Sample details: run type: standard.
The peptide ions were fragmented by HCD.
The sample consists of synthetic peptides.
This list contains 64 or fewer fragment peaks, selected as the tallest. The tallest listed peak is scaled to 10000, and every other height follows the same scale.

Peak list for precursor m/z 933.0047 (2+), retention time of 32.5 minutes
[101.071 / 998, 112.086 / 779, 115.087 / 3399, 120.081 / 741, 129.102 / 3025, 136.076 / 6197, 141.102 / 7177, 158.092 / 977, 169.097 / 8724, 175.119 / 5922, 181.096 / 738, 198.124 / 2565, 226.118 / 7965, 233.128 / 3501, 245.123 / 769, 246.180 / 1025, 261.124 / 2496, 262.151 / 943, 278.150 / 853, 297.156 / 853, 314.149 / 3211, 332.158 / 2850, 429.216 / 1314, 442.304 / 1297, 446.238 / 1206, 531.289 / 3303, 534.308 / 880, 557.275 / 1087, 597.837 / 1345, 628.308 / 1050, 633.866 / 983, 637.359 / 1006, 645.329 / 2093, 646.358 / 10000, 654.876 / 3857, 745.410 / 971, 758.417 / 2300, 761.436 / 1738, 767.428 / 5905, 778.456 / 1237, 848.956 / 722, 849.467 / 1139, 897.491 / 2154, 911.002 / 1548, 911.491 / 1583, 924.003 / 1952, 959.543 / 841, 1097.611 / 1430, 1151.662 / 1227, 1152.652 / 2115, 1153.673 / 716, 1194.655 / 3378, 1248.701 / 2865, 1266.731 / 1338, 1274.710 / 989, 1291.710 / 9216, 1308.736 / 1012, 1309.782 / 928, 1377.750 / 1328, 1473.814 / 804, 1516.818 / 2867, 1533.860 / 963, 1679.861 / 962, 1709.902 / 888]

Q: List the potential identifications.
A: APYPQPPTVRLNPTASR
Conf.: 99%

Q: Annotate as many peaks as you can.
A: 646.36 = y12-NH3²⁺, 1291.71 = y12-NH3, 169.10 = b2, 226.12 = PQ internal, 141.10 = a2, 136.08 = imm Y, 175.12 = y1, 767.43 = y14²⁺, 654.88 = y12²⁺, 233.13 = PY-CO internal, 1194.66 = y11-NH3, 531.29 = y5, 314.15 = b3-H2O, 1516.82 = y14-NH3, 332.16 = b3, 198.12 = PQ-CO internal, 261.12 = PY internal, 758.42 = y7, 897.49 = y16²⁺, 645.33 = y6, 924.00 = p-H2O²⁺, 1097.61 = y10-NH3, 597.84 = y11-NH3²⁺, 429.22 = b4, 557.28 = b5, 628.31 = y6-NH3, 1308.74 = y12, 101.07 = imm Q, 158.09 = y1-NH3, 1533.86 = y14, 1679.86 = y15-NH3, 262.15 = y2, 112.09 = imm R-NH3, 245.12 = y2-NH3, 848.96 = y15²⁺